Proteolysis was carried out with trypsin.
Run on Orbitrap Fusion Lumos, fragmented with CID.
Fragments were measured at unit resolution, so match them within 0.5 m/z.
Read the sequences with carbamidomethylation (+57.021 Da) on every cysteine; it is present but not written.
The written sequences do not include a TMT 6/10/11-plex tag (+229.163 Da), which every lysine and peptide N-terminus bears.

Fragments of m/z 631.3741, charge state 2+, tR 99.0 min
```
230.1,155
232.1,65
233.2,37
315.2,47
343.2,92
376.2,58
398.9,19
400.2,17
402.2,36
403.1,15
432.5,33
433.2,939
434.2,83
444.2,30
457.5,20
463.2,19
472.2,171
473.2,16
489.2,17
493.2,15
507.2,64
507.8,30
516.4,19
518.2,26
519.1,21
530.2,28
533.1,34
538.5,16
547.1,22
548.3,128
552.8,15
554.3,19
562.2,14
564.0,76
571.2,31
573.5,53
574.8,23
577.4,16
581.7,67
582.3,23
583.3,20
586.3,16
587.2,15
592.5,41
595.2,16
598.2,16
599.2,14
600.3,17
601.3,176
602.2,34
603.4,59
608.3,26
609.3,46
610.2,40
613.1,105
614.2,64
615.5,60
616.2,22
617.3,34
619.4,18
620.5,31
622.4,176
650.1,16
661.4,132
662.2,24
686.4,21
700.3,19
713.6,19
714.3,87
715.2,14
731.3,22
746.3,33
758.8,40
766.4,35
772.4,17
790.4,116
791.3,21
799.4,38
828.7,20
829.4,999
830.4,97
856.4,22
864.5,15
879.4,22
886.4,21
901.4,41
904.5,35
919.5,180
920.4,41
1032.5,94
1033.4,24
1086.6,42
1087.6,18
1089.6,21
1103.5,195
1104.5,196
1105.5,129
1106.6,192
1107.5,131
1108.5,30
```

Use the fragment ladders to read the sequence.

Precursor (2+) at m/z 631.3741: neutral mass 1260.734 Da.

Stepping through the y ions from the C-terminus, beginning from water plus a proton (19.018):
y1 376.2: +357.2 = K(+229.16)
y2 433.2: +57.0 = G
y3 548.3: +115.1 = D
y4 661.4: +113.1 = L/I
y5 790.4: +129.0 = E
y6 919.5: +129.1 = E
Going from the last y ion to the whole peptide (MH+): 342.2 = L/I with the terminal +229.16

b ladder (N-terminus first), start = proton (1.007):
b1 343.2: +342.2 = L/I with the terminal +229.16
b2 472.2: +129.0 = E
b3 601.3: +129.1 = E
b4 714.3: +113.0 = L/I
b5 829.4: +115.1 = D
b6 886.4: +57.0 = G
Between the last b ion and the whole peptide (MH+ - H2O): 357.3 = K(+229.16)

The matching sequence is LEELDGK, which has a calculated mass of 1260.733 Da. The steps do not tell L from I, so the letters chosen there are not shown by the ladders.

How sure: secure
Assigned peaks:
b5	829.4
y2	433.2
y6	919.5
p-H2O^2	622.4
b3	601.3
b2	472.2
y4	661.4
y3	548.3
y5	790.4
b5 isotope	830.4
b1	343.2
b4	714.3
y2 isotope	434.2
y1	376.2
a1	315.2
y6 isotope	920.4
y6-H2O	901.4
b3 isotope	602.2
a2	444.2
y4 isotope	662.2
y5 isotope	791.3
b6	886.4
a4	686.4
b2 isotope	473.2
b4 isotope	715.2